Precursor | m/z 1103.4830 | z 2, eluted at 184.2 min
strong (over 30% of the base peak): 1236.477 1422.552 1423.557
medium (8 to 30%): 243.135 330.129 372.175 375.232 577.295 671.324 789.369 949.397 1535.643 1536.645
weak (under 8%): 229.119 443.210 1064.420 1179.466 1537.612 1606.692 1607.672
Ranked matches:
#1 EVLEEALWGDDC[Carbamidomethyl]PDSDSLR 99%
Modified residues: carbamidomethylation on C12; Mass error: -0.8 ppm; Matched intensity: 98%; Bonds covered: 11 of 18; Observed mass: 2204.951 Da; Stretches of unproven order: E1-V2, L3-E5, P13-D14, S15-D16, S17-R19
Assignments:
1236.48,y11
1423.56,y12 iso1
1422.55,y12
671.32,b6
1536.65,y13 iso1
949.40,y8
789.37,y7
1535.64,y13
577.30,y5
375.23,y3
243.14,int(LE)
330.13,int(EEA)
372.18,int(LEE)
229.12,b2
1606.69,y14
1064.42,y9
443.21,int(LEEA)
1179.47,y10

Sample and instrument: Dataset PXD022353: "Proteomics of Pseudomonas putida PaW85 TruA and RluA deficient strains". The material is from Pseudomonas putida KT2440. Experimental condition: strain: PaW85 (KT2440 isogenic); material: whole cells; genotype: truA deletion; medium: M9 glucose + casamino acids; time: mid-log phase. Proteins were proteolysed with trypsin. The instrument in this experiment was LTQ Orbitrap XL.